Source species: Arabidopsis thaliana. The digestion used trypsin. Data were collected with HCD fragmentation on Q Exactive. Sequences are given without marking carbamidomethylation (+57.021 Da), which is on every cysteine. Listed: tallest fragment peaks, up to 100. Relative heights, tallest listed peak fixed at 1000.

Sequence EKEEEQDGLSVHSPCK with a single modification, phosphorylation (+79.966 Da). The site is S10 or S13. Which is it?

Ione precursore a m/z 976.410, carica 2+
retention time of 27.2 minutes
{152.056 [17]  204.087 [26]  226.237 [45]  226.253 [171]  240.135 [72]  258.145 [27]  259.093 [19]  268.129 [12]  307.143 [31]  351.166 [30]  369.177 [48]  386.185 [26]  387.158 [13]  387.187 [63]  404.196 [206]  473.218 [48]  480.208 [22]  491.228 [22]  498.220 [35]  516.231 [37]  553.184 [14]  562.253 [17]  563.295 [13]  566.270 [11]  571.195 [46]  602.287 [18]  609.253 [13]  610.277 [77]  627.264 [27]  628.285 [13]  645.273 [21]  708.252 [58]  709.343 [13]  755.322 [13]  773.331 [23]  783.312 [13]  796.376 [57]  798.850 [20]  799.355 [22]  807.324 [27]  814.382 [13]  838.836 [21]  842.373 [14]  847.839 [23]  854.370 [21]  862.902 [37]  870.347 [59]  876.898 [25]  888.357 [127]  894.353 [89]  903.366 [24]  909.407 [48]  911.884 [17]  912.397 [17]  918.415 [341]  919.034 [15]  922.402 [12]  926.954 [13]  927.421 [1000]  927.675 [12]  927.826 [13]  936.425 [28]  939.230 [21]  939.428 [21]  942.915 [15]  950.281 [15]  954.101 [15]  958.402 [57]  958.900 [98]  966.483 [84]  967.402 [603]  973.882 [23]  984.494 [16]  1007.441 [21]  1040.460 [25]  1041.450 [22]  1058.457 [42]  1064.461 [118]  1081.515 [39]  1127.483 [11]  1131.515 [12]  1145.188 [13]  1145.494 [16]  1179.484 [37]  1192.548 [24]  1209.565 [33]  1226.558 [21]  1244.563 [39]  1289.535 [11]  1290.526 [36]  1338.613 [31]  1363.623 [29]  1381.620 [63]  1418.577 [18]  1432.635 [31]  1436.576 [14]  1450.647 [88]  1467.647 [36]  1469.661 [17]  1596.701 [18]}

Looking at y4 at 571.195, y5 at 708.252 and b12 at 1381.620, the match is with S13, not with S10. S13 is the site: EKEEEQDGLSVHS[+79.9663]PCK.

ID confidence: very strong, 99%
What each peak is:
307.143  y2
404.196  y3
571.195  y4
708.252  y5
807.324  y6
894.353  y7
1007.441  y8
1064.461  y9
1179.484  y10
1436.576  y12
783.312  y13++
847.839  y14++
911.884  y15++
258.145  b2
387.187  b3
516.231  b4
645.273  b5
773.331  b6
888.357  b7
1058.457  b9
1145.494  b10
1244.563  b11
1381.620  b12
386.185  y3-H2O
473.218  y4-H3PO4
553.184  y4-H2O
610.277  y5-H3PO4
709.343  y6-H3PO4
796.376  y7-H3PO4
966.483  y9-H3PO4
1081.515  y10-H3PO4
1209.565  y11-H3PO4
1289.535  y11-H2O
1290.526  y11-NH3
1338.613  y12-H3PO4
1418.577  y12-H2O
1467.647  y13-H3PO4
1596.701  y14-H3PO4
798.850  y14-H3PO4++
838.836  y14-H2O++
862.902  y15-H3PO4++
240.135  b2-H2O
369.177  b3-H2O
498.220  b4-H2O
627.264  b5-H2O
755.322  b6-H2O
870.347  b7-H2O
1040.460  b9-H2O
1127.483  b10-H2O
1226.558  b11-H2O
1363.623  b12-H2O
1450.647  b13-H3PO4
854.370  b15-H3PO4++
927.421  precursor-H3PO4++
967.402  precursor-H2O++
259.093  internal EE
799.355  y14-H3PO4++ isotope